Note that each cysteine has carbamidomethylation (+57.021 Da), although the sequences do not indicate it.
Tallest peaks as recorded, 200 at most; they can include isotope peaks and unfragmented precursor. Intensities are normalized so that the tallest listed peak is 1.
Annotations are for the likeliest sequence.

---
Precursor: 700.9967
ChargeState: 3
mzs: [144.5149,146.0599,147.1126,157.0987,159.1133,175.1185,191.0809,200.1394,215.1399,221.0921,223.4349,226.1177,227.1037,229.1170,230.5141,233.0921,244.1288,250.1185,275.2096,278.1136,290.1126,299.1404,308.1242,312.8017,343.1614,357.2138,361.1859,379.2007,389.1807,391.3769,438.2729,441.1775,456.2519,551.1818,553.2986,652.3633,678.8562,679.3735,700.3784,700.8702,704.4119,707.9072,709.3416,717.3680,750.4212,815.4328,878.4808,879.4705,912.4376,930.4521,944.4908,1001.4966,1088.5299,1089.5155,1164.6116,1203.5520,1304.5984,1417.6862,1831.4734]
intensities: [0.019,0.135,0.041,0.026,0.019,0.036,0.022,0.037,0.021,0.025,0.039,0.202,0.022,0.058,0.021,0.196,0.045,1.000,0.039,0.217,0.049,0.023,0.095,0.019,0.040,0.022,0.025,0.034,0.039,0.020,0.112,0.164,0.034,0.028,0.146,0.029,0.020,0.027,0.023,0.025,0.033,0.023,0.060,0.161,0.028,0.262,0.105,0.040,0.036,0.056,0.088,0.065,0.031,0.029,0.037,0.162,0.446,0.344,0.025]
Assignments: 147.1126 y1 | 275.2096 y2 | 438.2729 y3 | 553.2986 y4 | 652.3633 y5 | 815.4328 y6 | 930.4521 y7 | 1001.4966 y8 | 1088.5299 y9 | 1203.5520 y10 | 1304.5984 y11 | 1417.6862 y12 | 709.3416 y12++ | 912.4376 y16++ | 278.1136 b2 | 441.1775 b3 | 250.1185 a2 | 215.1399 internal LT | 221.0921 internal YG | 226.1177 internal GSV-H2O | 244.1288 internal GSV | 290.1126 internal YGS-H2O | 308.1242 internal YGS | 357.2138 internal GSVL
Top hit: NYYGSVLTDSADYVDYKK (99%)
Modifications: none
Chemical formula: C95H137N21O33
Calculated mass: 2099.9688 Da
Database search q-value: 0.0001
Protein match: Putative agmatinase (NVIE_008350, A0A060HHL2)
Residues: 138-155
Protein's organism: Nitrososphaera viennensis
Observed mass: 2099.968 Da

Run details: Taxonomy: Nitrososphaera viennensis EN76. Digestion was done with trypsin. What were the spectra measured on? Q Exactive Plus. Peaks come from MaxQuant's processed lists, in which most multiply charged fragments are given as 1+.